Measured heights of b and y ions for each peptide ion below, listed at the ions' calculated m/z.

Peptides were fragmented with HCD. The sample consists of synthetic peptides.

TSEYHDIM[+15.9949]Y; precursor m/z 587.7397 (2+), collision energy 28
BEGIN PEAKS
182.081 : 0.71 [y(1)]
189.087 : 0.49 [b(2)]
318.130 : 0.06 [b(3)]
329.117 : 0.57 [y(2)]
367.143 : 0.12 [b(6)++]
423.685 : 0.19 [b(7)++]
442.201 : 0.09 [y(3)]
497.203 : 0.27 [b(8)++]
618.252 : 0.09 [b(5)]
694.286 : 0.11 [y(5)]
733.279 : 0.68 [b(6)]
846.363 : 1.00 [b(7)]
857.350 : 0.19 [y(6)]
986.392 : 0.43 [y(7)]
993.398 : 0.75 [b(8)]
1073.424 : 0.22 [y(8)]
END PEAKS

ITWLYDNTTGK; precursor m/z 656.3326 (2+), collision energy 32
BEGIN PEAKS
147.113 : 0.05 [y(1)]
204.134 : 0.10 [y(2)]
215.139 : 0.21 [b(2)]
305.182 : 0.17 [y(3)]
399.685 : 0.01 [y(7)++]
401.218 : 0.12 [b(3)]
406.230 : 0.11 [y(4)]
514.302 : 0.02 [b(4)]
520.273 : 0.20 [y(5)]
549.267 : 0.02 [y(9)++]
635.299 : 0.30 [y(6)]
677.366 : 0.01 [b(5)]
798.363 : 1.00 [y(7)]
911.447 : 0.60 [y(8)]
1097.526 : 0.36 [y(9)]
1198.574 : 0.13 [y(10)]
END PEAKS

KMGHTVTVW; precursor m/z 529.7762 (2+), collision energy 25
BEGIN PEAKS
205.097 : 0.95 [y(1)]
260.143 : 0.01 [b(2)]
304.166 : 0.26 [y(2)]
317.164 : 0.01 [b(3)]
327.673 : 0.03 [b(6)++]
378.197 : 0.23 [b(7)++]
405.213 : 0.06 [y(3)]
427.731 : 0.52 [b(8)++]
454.223 : 0.07 [b(4)]
504.282 : 0.01 [y(4)]
555.271 : 0.04 [b(5)]
605.329 : 0.01 [y(5)]
654.339 : 0.19 [b(6)]
742.388 : 0.01 [y(6)]
755.387 : 0.34 [b(7)]
799.410 : 0.03 [y(7)]
854.455 : 1.00 [b(8)]
930.450 : 0.03 [y(8)]
END PEAKS

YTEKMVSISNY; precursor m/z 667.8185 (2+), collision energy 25
BEGIN PEAKS
182.081 : 0.52 [y(1)]
265.118 : 0.36 [b(2)]
296.124 : 0.67 [y(2)]
383.156 : 0.54 [y(3)]
394.161 : 0.06 [b(3)]
476.744 : 0.07 [b(8)++]
496.240 : 0.08 [y(4)]
520.260 : 0.11 [b(9)++]
522.256 : 0.12 [b(4)]
577.282 : 0.09 [b(10)++]
583.272 : 0.18 [y(5)]
653.296 : 0.27 [b(5)]
752.365 : 1.00 [b(6)]
839.397 : 0.74 [b(7)]
941.476 : 0.09 [y(8)]
952.481 : 0.82 [b(8)]
1039.513 : 0.39 [b(9)]
1070.519 : 0.30 [y(9)]
1153.556 : 0.22 [b(10)]
1171.566 : 0.10 [y(10)]
END PEAKS

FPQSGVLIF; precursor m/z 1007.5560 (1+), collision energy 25
BEGIN PEAKS
245.128 : 0.03 [b(2)]
279.170 : 0.01 [y(2)]
373.187 : 0.12 [b(3)]
392.254 : 0.01 [y(3)]
460.219 : 0.12 [b(4)]
517.241 : 0.11 [b(5)]
616.309 : 0.67 [b(6)]
635.376 : 0.03 [y(6)]
729.393 : 0.83 [b(7)]
763.435 : 0.05 [y(7)]
842.477 : 1.00 [b(8)]
860.488 : 0.12 [y(8)]
END PEAKS

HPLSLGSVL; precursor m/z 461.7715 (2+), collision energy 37
BEGIN PEAKS
132.102 : 0.89 [y(1)]
231.170 : 0.13 [y(2)]
235.119 : 1.00 [b(2)]
303.174 : 0.02 [b(6)++]
348.203 : 0.15 [b(3)]
435.235 : 0.27 [b(4)]
548.319 : 0.12 [b(5)]
605.341 : 0.30 [b(6)]
692.373 : 0.34 [b(7)]
791.441 : 0.03 [b(8)]
END PEAKS

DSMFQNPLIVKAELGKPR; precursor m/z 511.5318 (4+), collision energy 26
BEGIN PEAKS
175.119 : 0.03 [y(1)]
203.066 : 0.25 [b(2)]
272.172 : 0.05 [y(2)]
285.690 : 0.04 [y(5)++]
334.107 : 0.11 [b(3)]
370.905 : 0.02 [y(10)+++]
385.730 : 0.04 [y(7)++]
440.950 : 0.29 [y(12)+++]
449.777 : 0.10 [y(8)++]
457.288 : 0.09 [y(4)]
478.965 : 0.29 [y(13)+++]
481.175 : 0.06 [b(4)]
499.311 : 0.22 [y(9)++]
521.651 : 0.44 [y(14)+++]
555.853 : 0.38 [y(10)++]
570.372 : 0.04 [y(5)]
570.674 : 1.00 [y(15)+++]
612.395 : 0.08 [y(11)++]
614.354 : 0.35 [y(16)+++]
660.922 : 0.75 [y(12)++]
699.415 : 0.02 [y(6)]
717.943 : 0.69 [y(13)++]
723.277 : 0.08 [b(6)]
770.452 : 0.06 [y(7)]
781.972 : 0.27 [y(14)++]
855.507 : 0.12 [y(15)++]
898.547 : 0.04 [y(8)]
997.615 : 0.03 [y(9)]
END PEAKS

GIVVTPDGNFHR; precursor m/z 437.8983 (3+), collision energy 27
BEGIN PEAKS
171.113 : 0.26 [b(2)]
175.119 : 0.06 [y(1)]
270.181 : 0.11 [b(3)]
312.178 : 0.03 [y(2)]
315.659 : 0.04 [y(5)++]
373.172 : 0.05 [y(6)++]
421.699 : 1.00 [y(7)++]
459.246 : 0.03 [y(3)]
472.223 : 0.55 [y(8)++]
521.757 : 0.04 [y(9)++]
571.291 : 0.02 [y(10)++]
573.289 : 0.02 [y(4)]
630.311 : 0.19 [y(5)]
745.338 : 0.16 [y(6)]
842.390 : 0.47 [y(7)]
943.438 : 0.14 [y(8)]
1042.506 : 0.01 [y(9)]
END PEAKS

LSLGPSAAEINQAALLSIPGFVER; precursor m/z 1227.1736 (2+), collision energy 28
BEGIN PEAKS
175.119 : 0.03 [y(1)]
201.123 : 0.01 [b(2)]
304.162 : 0.04 [y(2)]
371.229 : 0.01 [b(4)]
403.230 : 0.04 [y(3)]
550.298 : 0.01 [y(4)]
555.314 : 0.01 [b(6)]
607.320 : 0.03 [y(5)]
626.351 : 0.04 [b(7)]
697.388 : 0.03 [b(8)]
704.373 : 1.00 [y(6)]
817.457 : 0.12 [y(7)]
826.430 : 0.06 [b(9)]
904.489 : 0.27 [y(8)]
939.515 : 0.05 [b(10)]
1017.573 : 0.15 [y(9)]
1042.063 : 0.05 [y(20)++]
1053.557 : 0.02 [b(11)]
1070.573 : 0.03 [y(21)++]
1127.115 : 0.02 [y(22)++]
1130.657 : 0.10 [y(10)]
1181.616 : 0.02 [b(12)]
1201.694 : 0.11 [y(11)]
1252.653 : 0.03 [b(13)]
1272.731 : 0.08 [y(12)]
1323.690 : 0.04 [b(14)]
1400.790 : 0.05 [y(13)]
1436.774 : 0.05 [b(15)]
1514.833 : 0.13 [y(14)]
1549.858 : 0.04 [b(16)]
1627.917 : 0.06 [y(15)]
1636.891 : 0.01 [b(17)]
1749.974 : 0.01 [b(18)]
1756.959 : 0.04 [y(16)]
1827.996 : 0.04 [y(17)]
1899.033 : 0.01 [y(18)]
END PEAKS

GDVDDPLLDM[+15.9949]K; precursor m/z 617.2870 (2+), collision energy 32
BEGIN PEAKS
147.113 : 0.07 [y(1)]
173.056 : 0.22 [b(2)]
272.124 : 0.21 [b(3)]
294.148 : 0.51 [y(2)]
318.175 : 0.01 [y(5)++]
366.702 : 0.12 [y(6)++]
387.151 : 0.12 [b(4)]
409.175 : 0.48 [y(3)]
424.215 : 0.03 [y(7)++]
502.178 : 0.07 [b(5)]
522.259 : 0.33 [y(4)]
531.263 : 0.01 [y(9)++]
599.231 : 0.01 [b(6)]
635.343 : 0.10 [y(5)]
712.315 : 0.04 [b(7)]
732.396 : 1.00 [y(6)]
825.399 : 0.03 [b(8)]
847.423 : 0.24 [y(7)]
940.426 : 0.01 [b(9)]
962.450 : 0.35 [y(8)]
1061.518 : 0.03 [y(9)]
END PEAKS

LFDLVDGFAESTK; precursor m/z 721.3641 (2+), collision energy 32
BEGIN PEAKS
147.113 : 0.06 [y(1)]
248.160 : 0.03 [y(2)]
261.160 : 0.22 [b(2)]
335.193 : 0.16 [y(3)]
376.187 : 1.00 [b(3)]
464.235 : 0.10 [y(4)]
477.232 : 0.01 [y(9)++]
489.271 : 0.08 [b(4)]
535.272 : 0.12 [y(5)]
588.339 : 0.01 [b(5)]
682.341 : 0.07 [y(6)]
703.366 : 0.02 [b(6)]
739.362 : 0.25 [y(7)]
854.389 : 0.93 [y(8)]
953.457 : 0.46 [y(9)]
1066.542 : 0.12 [y(10)]
1181.568 : 0.25 [y(11)]
1328.637 : 0.03 [y(12)]
END PEAKS

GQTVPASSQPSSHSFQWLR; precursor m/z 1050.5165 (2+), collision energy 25
BEGIN PEAKS
175.119 : 0.02 [y(1)]
186.087 : 0.07 [b(2)]
287.135 : 0.16 [b(3)]
386.203 : 0.09 [b(4)]
474.282 : 0.02 [y(3)]
602.341 : 0.02 [y(4)]
773.873 : 0.02 [y(13)++]
836.441 : 0.03 [y(6)]
856.416 : 0.07 [b(9)]
857.918 : 1.00 [y(15)++]
907.453 : 0.12 [y(16)++]
957.977 : 0.10 [y(17)++]
973.500 : 0.02 [y(7)]
1244.617 : 0.30 [y(10)]
1372.676 : 0.06 [y(11)]
1459.708 : 0.07 [y(12)]
1546.740 : 0.06 [y(13)]
1617.777 : 0.02 [y(14)]
1714.830 : 0.56 [y(15)]
END PEAKS